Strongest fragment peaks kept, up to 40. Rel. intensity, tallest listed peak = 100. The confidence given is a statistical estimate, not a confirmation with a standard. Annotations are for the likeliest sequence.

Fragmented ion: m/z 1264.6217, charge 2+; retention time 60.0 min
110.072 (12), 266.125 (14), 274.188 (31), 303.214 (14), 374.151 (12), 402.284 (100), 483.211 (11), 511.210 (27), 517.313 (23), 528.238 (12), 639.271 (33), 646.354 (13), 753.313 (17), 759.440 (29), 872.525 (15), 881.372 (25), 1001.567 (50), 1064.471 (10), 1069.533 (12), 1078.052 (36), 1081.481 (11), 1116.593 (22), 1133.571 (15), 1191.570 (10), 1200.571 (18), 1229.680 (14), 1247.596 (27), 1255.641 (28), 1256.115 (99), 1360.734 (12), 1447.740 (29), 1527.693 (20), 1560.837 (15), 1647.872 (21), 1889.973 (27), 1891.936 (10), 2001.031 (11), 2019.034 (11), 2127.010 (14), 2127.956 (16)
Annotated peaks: 402.284 [y3]; 1256.115 [precursor-NH3++]; 1001.567 [y8]; 1078.052 [y18++]; 639.271 [b5]; 759.440 [y6]; 1447.740 [y12]; 511.210 [b4]; 1889.973 [y16]; 881.372 [b7]; 517.313 [y4]; 1116.593 [y9]; 1647.872 [y14]; 753.313 [b6]; 872.525 [y7]; 1133.571 [y19-NH3++]; 1560.837 [y13]; 303.214 [y2]; 266.125 [internal-QH]; 1229.680 [y10]; 646.354 [y5]; 374.151 [b3]; 1069.533 [y18-NH3++]; 110.072 [H immonium]; 1360.734 [y11]; 1081.481 [b9]; 1064.471 [b9-NH3]; 1191.570 [b20++]
Proposed peptides: {"NMQHQNQSLSMLDEILEDVRK": "99%"}
Elemental formula: C104H174N32O37S2
Mass error: +5.1 ppm
Protein: Transmembrane and coiled-coil domain-containing protein 3 (TMCO3, Q6UWJ1)
Protein positions: 169-189
Taxon: Homo sapiens
Neutral mass: 2527.229 Da
Order taken from the database: N1-Q3

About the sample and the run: The sample was prepared from Homo sapiens. enzyme=trypsin. Precursors were fragmented using HCD.